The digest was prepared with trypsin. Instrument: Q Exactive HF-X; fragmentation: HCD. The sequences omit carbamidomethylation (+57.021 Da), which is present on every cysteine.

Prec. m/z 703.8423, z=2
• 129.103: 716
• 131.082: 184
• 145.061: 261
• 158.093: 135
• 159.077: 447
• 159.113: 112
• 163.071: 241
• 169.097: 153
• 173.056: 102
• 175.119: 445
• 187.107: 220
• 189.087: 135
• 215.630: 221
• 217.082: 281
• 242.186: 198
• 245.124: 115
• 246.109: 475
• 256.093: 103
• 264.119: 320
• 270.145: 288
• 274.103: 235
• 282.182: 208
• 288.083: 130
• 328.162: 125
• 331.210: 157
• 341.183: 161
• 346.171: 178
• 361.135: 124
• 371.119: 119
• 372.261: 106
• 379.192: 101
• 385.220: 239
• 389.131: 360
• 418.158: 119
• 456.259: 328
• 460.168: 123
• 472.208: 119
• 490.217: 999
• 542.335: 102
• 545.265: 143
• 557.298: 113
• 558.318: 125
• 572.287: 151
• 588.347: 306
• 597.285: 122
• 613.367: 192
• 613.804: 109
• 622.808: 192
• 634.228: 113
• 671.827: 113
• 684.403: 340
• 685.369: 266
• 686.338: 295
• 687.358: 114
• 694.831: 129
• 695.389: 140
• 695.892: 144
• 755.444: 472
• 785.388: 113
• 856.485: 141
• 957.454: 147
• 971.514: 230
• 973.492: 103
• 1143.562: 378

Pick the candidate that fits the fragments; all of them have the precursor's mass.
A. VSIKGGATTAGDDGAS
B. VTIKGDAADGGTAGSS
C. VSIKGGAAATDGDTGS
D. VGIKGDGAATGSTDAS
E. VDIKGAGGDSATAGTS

C: VSIKGGAAATDGDTGS. Compare the matched b and y ions: 3 for A, 0 for B, 12 for C, 1 for D and 3 for E.

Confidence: high
Peaks accounted for:
mz,ion
145.061,y2-18
159.113,a2
163.071,y2
169.097,b2-18
187.107,b2
246.109,y3-18
256.093,internal-TDG-18
264.119,y3
274.103,internal-TDG
282.182,b3-18
288.083,internal-DGD
361.135,y4-18
389.131,internal-TDGD
418.158,y5-18
542.335,b6
572.287,b13(2+)
613.367,b7
613.804,b14-18(2+)
622.808,b14(2+)
634.228,y7-18
684.403,b8
694.831,prec-18(2+)
755.444,b9
856.485,b10
971.514,b11
1143.562,b13